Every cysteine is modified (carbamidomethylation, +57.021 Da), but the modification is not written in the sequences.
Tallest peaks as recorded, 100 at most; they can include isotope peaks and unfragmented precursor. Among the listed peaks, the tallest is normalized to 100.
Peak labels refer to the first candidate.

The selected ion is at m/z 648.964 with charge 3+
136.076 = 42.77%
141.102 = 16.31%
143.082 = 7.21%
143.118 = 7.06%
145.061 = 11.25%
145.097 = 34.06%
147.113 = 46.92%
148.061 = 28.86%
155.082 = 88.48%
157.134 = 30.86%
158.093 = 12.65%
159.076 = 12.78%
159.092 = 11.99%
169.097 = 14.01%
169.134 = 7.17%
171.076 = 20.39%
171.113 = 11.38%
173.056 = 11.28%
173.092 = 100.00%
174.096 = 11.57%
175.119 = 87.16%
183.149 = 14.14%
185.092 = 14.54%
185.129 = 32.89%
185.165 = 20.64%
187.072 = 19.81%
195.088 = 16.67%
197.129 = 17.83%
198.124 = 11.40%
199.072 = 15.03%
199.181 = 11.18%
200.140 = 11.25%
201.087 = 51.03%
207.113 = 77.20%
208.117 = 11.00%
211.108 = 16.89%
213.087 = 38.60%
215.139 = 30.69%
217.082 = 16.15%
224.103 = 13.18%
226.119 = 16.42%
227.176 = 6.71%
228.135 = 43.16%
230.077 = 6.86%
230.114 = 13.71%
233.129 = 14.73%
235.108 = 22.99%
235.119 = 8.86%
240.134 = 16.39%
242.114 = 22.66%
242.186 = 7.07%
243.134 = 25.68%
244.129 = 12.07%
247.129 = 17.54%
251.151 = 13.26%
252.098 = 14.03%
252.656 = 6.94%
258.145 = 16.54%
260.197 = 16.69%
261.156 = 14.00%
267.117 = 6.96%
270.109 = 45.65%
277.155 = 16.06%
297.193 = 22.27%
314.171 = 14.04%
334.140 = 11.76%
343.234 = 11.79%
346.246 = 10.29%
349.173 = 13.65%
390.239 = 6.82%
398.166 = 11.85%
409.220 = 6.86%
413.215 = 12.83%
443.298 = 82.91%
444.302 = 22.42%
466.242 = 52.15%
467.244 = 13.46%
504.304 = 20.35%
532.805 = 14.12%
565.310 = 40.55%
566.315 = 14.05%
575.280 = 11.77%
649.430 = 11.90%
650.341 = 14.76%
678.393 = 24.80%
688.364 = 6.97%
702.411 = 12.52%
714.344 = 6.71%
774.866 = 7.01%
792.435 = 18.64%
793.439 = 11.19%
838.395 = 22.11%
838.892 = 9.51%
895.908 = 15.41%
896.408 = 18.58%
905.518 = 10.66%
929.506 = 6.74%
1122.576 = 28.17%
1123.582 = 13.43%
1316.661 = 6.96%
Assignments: 175.12 = y1 | 409.22 = y3 | 466.24 = y4 | 565.31 = y5 | 678.39 = y6 | 792.44 = y7 | 905.52 = y8 | 1122.58 = y10 | 1316.66 = y12 | 838.40 = y16++ | 895.91 = y17++ | 155.08 = b2 | 270.11 = b3 | 398.17 = b5 | 158.09 = y1-NH3 | 252.10 = b3-H2O | 242.11 = a3 | 226.12 = int(VGS-H2O) | 244.13 = int(VGS) | 467.24 = y4 iso1 | 566.32 = y5 iso1 | 793.44 = y7 iso1 | 838.89 = y16++ iso1 | 896.41 = y17++ iso1 | 1123.58 = y10 iso1
Call: GPDGACAGHGCINLVGSFR [firm]
Elemental formula: C80H125N27O26S2; Theoretical neutral mass: 1943.8730 Da; Explained intensity: 30%; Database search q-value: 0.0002

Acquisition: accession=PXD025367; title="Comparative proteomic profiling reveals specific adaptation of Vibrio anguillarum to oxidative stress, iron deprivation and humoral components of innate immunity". Sample details: organism: Vibrio anguillarum. Digestion was done with trypsin. Precursors were fragmented using HCD; instrument: Q Exactive.